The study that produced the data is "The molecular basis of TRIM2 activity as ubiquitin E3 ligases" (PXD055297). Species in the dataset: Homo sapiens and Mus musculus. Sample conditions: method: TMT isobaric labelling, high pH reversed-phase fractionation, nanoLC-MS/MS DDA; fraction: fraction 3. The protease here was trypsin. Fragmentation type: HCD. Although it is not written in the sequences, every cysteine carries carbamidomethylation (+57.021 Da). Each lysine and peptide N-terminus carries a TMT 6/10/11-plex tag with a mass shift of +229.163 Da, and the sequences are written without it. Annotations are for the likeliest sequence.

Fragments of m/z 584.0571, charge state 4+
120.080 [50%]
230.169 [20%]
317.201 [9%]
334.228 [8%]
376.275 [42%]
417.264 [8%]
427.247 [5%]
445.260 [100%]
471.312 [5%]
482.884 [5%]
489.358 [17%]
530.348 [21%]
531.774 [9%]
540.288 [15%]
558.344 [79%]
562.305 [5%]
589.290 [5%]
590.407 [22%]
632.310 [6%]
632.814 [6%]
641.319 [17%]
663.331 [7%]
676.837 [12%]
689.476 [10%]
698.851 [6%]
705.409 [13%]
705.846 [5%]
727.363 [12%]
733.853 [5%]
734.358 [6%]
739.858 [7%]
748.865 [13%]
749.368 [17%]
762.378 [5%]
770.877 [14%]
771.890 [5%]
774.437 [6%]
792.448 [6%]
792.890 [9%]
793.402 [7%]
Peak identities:
y1 +K 376.28
y2 +I 489.36
y3 +T 590.41
y4 +V 689.48
b1 +S 317.20
b2 +Q 445.26
b3 +I 558.34
b4 +F 705.41
b5 +S 792.45
y10-NH3²⁺ 676.84
y12-H2O²⁺ 762.38
b2-H2O 427.25
b5-H2O 774.44
a2 417.26
a3 530.35
immonium F 120.08
cleaved tag 230.17
Putative peptide: SQIFSTASDNQPTVTIK and a calcium ion in place of two protons (+37.947 Da), position not fixed by the fragments (probable)